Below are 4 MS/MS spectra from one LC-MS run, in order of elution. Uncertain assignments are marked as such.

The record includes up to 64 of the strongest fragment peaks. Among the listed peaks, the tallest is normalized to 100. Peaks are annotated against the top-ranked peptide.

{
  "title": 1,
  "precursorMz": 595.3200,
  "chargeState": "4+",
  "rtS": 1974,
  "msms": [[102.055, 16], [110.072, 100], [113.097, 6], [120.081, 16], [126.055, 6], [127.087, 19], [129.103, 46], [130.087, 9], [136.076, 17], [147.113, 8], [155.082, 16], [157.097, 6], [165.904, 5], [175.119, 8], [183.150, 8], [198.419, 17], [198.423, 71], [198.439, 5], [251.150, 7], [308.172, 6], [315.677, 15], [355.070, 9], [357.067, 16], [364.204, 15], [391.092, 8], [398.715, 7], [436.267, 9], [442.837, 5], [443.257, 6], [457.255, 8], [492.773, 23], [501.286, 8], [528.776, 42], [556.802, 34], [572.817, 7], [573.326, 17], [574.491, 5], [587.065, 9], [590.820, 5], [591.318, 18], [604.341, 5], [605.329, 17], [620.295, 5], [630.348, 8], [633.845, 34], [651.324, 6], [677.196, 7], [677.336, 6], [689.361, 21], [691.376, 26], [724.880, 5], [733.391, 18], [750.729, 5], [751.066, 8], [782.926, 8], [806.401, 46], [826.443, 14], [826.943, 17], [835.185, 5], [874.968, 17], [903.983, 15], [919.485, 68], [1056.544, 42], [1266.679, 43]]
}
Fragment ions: 110.072: immonium H | 127.087: internal GP-CO | 155.082: internal GP | 175.119: y(1)+ | 251.150: internal IH | 308.172: internal GIH | 315.677: b(6)++ | 364.204: b(7)++ | 398.715: b(8)-H2O++ | 436.267: b(4)+ | 457.255: b(9)++ | 492.773: b(10)++ | 528.776: y(9)++ | 556.802: b(11)++ | 573.326: b(5)+ | 590.820: p-H2O++++ | 604.341: y(5)+ | 605.329: b(12)++ | 630.348: b(6)+ | 633.845: y(11)++ | 689.361: y(12)-NH3++ | 691.376: y(6)+ | 724.880: y(13)-NH3++ | 733.391: y(13)++ | 750.729: y(21)+++ | 751.066: y(21)+++ iso1 | 782.926: y(14)++ | 806.401: y(7)+ | 826.443: y(15)++ | 826.943: y(15)++ iso1 | 874.968: y(16)++ | 919.485: y(8)+ | 1056.544: y(9)+ | 1266.679: y(11)+
Interpretation: KGIHHGPSVAQPIHLDSTQLSR
Probability correct: 90%
Calculated mass: 2377.2615 Da

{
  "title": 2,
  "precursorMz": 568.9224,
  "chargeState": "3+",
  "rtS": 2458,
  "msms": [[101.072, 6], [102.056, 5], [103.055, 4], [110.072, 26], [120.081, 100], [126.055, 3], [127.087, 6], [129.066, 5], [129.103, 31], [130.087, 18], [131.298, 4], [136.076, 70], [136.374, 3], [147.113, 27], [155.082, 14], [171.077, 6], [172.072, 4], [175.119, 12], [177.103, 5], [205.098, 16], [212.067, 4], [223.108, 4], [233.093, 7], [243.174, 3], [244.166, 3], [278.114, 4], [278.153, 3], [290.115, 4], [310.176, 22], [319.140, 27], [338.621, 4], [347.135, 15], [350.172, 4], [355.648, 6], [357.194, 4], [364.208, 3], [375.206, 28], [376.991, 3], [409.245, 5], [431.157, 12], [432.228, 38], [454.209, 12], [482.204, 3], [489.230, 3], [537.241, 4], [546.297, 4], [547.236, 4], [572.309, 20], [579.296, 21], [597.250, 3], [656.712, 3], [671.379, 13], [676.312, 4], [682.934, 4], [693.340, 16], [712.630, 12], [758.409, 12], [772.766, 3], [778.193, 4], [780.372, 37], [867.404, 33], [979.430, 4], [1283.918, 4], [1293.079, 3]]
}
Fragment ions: 101.072: immonium Q | 120.081: immonium F | 127.087: internal GP-CO | 129.103: y(1)-H2O+ | 130.087: y(1)-NH3+ | 136.076: immonium Y | 147.113: y(1)+ | 155.082: internal GP | 172.072: internal GN | 177.103: a(2)+ | 205.098: b(2)+ | 278.114: internal NY | 278.153: y(2)+ | 319.140: b(3)+ | 357.194: y(3)-H2O+ | 375.206: y(3)+ | 432.228: y(4)+ | 454.209: a(4)+ | 482.204: b(4)+ | 489.230: y(9)-H2O++ | 579.296: y(5)+ | 676.312: y(6)-NH3+ | 693.340: y(6)+ | 780.372: y(7)+ | 867.404: y(8)+
Interpretation: FGNYNNQSSNFGPMK
Probability correct: 99%
Calculated mass: 1703.7362 Da

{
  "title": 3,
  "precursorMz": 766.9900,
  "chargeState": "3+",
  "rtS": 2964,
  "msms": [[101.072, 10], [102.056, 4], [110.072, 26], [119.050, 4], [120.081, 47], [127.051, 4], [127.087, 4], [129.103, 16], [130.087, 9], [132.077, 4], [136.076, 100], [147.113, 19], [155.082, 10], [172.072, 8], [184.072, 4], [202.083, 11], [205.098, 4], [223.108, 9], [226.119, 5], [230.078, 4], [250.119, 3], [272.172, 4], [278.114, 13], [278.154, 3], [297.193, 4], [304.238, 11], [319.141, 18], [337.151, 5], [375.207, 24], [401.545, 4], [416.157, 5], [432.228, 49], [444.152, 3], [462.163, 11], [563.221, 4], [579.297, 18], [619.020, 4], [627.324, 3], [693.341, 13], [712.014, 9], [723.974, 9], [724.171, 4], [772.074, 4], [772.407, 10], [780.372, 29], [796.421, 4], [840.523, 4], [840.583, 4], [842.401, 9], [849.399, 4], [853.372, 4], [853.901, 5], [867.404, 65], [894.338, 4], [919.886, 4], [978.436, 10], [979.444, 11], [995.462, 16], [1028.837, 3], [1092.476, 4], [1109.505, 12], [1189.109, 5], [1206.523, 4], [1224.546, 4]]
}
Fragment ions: 101.072: immonium Q | 120.081: immonium F | 127.087: internal GP-CO | 129.103: y(1)-H2O+ | 130.087: y(1)-NH3+ | 136.076: immonium Y | 147.113: y(1)+ | 155.082: internal GP | 172.072: internal GN | 184.072: b(3)-H2O+ | 202.083: b(3)+ | 205.098: internal FG | 230.078: internal ND | 250.119: internal YN-CO | 278.114: internal YN | 278.154: y(2)+ | 319.141: internal FGN | 375.207: y(3)+ | 432.228: y(4)+ | 462.163: b(5)-NH3+ | 579.297: y(5)+ | 693.341: y(6)+ | 780.372: y(7)+ | 849.399: y(8)-H2O+ | 853.372: y(15)++ | 867.404: y(8)+ | 894.338: b(9)-H2O+ | 978.436: y(9)-NH3+ | 979.444: y(9)-NH3+ iso1 | 995.462: y(9)+ | 1092.476: y(10)-NH3+ | 1109.505: y(10)+ | 1206.523: y(11)-H2O+
Interpretation: GGSYNDFGNYN[+0.9840]NQSSNFGPMK
Probability correct: 80%
Next best: GGSYNDFGN[+0.9840]YNNQSSNFGPMK - 10%
Too few site-determining ions to place the modification firmly.

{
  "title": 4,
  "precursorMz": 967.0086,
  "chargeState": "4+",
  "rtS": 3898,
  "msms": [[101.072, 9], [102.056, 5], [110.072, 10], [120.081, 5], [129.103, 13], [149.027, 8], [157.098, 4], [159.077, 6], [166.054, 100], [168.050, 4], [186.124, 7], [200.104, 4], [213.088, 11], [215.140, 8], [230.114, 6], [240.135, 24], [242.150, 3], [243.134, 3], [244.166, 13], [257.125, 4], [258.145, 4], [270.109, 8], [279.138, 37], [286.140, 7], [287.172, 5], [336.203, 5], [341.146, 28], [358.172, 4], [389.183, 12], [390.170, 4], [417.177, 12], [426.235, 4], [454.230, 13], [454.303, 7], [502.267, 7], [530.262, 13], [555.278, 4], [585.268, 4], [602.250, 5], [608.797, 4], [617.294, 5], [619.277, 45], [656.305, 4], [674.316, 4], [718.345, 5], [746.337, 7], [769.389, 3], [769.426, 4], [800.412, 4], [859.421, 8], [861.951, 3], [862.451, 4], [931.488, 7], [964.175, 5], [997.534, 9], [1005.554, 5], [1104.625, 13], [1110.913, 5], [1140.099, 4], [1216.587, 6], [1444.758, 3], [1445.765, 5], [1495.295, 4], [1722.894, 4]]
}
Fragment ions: 101.072: immonium Q | 102.056: immonium E | 110.072: immonium H | 120.081: immonium F | 159.077: b(2)+ | 166.054: y(1)+ | 186.124: internal GK | 200.104: internal AQ | 213.088: internal PD | 215.140: y(2)-CH4SO+ | 230.114: internal TQ | 240.135: b(3)-H2O+ | 242.150: internal QL | 243.134: internal EL | 257.125: internal QQ | 258.145: b(3)+ | 270.109: internal PDG | 279.138: y(2)+ | 287.172: internal TGK | 336.203: internal VHV | 341.146: internal PDQ | 358.172: internal TQQ | 389.183: y(3)-H2O+ | 390.170: y(3)-NH3+ | 417.177: internal PDGF | 454.230: internal PDQL | 502.267: internal PQYI | 530.262: internal PDGFL | 555.278: y(5)-CH4SO+ | 602.250: y(5)-NH3+ | 617.294: internal PDGFLS | 619.277: y(5)+ | 656.305: b(7)-H2O+ | 674.316: b(7)+ | 718.345: y(6)+ | 769.389: b(8)-H2O+ | 861.951: y(15)++ | 862.451: y(15)++ iso1 | 1140.099: y(21)++ | 1722.894: y(15)+
Interpretation: ASVPDGFLSELTQQLAQATGKPPQYIAVHVVPDQLM[+15.9949]
Probability correct: 90%
Calculated mass: 3863.9768 Da

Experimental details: Organism: Homo sapiens. The sample: strain: HEK293; material: cells; fraction: 06. Precursors were fragmented using HCD.